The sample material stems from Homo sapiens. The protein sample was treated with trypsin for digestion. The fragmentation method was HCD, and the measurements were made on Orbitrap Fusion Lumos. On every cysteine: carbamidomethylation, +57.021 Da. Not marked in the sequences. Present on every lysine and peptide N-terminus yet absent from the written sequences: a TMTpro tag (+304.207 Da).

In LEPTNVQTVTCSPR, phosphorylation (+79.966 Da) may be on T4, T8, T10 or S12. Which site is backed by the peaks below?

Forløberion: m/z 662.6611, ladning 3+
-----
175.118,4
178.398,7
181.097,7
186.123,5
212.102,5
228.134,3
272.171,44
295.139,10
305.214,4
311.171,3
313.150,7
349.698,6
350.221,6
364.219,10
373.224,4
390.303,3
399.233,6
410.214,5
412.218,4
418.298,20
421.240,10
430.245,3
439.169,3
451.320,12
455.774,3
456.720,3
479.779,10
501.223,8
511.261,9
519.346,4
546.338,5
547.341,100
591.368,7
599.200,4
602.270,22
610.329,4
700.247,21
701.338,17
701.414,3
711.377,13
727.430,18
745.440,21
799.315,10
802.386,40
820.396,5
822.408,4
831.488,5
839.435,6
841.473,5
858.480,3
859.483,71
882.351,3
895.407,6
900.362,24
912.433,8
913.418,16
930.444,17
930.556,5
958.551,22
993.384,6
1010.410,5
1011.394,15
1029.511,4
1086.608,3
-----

It is on S12, making the peptide LEPTNVQTVTCS[+79.9663]PR. y3 at 439.169 and y4 at 599.200 can be explained by S12 but not by T10. Take y4 at 599.200, y5 at 700.247 and y6 at 799.315: this evidence fits S12 and not T8. Ion evidence (b5 at 859.483, y7 at 900.362 and b6 at 958.551) fits S12, not T4.

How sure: 99%
Matched peaks:
ion	m/z
y1	175.12
y2	272.17
y3	439.17
y4	599.20
y5	700.25
y6	799.32
y7	900.36
b1	418.30
b2	547.34
b4	745.44
b5	859.48
b6	958.55
b7	1086.61
y4-H3PO4	501.22
y5-H3PO4	602.27
y6-H3PO4	701.34
y7-H3PO4	802.39
y7-H2O	882.35
y8-H3PO4	930.44
y8-H2O	1010.41
y8-NH3	1011.39
y9-H3PO4	1029.51
b4-H2O	727.43
b5-H2O	841.47
a1	390.30
a2	519.35
a5	831.49
a6	930.56
internal-VQ	228.13
internal-PTN-H2O	295.14
internal-PTN	313.15
internal-PTNV	412.22
tag ion	305.21